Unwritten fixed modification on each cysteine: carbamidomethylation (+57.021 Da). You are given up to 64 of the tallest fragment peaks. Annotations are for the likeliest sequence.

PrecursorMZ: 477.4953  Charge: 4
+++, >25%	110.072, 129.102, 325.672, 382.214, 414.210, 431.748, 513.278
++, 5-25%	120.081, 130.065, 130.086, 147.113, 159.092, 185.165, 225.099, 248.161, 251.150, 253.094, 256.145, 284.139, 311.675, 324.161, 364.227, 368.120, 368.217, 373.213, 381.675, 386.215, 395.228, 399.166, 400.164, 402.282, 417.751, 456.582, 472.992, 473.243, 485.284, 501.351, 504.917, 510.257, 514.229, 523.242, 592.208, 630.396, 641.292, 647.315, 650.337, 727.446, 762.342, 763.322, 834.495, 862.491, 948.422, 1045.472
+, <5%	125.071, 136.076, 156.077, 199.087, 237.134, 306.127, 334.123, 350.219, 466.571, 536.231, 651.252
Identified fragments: y1 +K = 147.11; y2 +T = 248.16; y3 +F = 395.23; y4 +D = 510.26; y5 +H = 647.32; y5++ = 324.16; y6 +N[+0.9840] = 762.34; y6++ = 381.68; y7 +W = 948.42; y8 +P = 1045.47; y8++ = 523.24; b4 = 414.21; b5 +V = 513.28; b6 +H = 650.34; b6++ = 325.67; b7++ +L = 382.21; b8 +V = 862.49; b8++ = 431.75; b12+++ = 466.57; b13+++ +D = 504.92; y1-H2O = 129.10; y1-NH3 = 130.09; b7-H2O++ = 373.21; a4 = 386.22; a5 = 485.28; a8 = 834.50; precursor-H2O++++ = 472.99; precursor-NH3++++ = 473.24; internal N[+0.9840]H-CO = 225.10; internal VH = 237.13; internal HL = 251.15; internal N[+0.9840]H = 253.09; internal PW-CO = 256.15; internal PW = 284.14; internal VHL = 350.22; internal N[+0.9840]HD = 368.12; internal PWN[+0.9840] = 399.17; internal HDF = 400.16; internal PWN[+0.9840]HD = 651.25; imm. H = 110.07; imm. F = 120.08; imm. W = 159.09
Peptide call: RGAEVHLVPWN[+0.9840]HDFTK (almost certain, 99%)
Modified residues: deamidation on N11
Monoisotopic mass: 1905.9486 Da
Precursor mass error: +1.8 ppm
From protein: Carbamoyl-phosphate synthase [ammonia], mitochondrial (CPS1, P31327)
Location: 238-253
Taxon: Homo sapiens
Observed mass: 1905.952 Da

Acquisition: The sample was obtained from Homo sapiens. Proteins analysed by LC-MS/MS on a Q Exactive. The sample: method: Q Exactive, LC-MS/MS. Protein cleavage by trypsin. Fragmentation by HCD.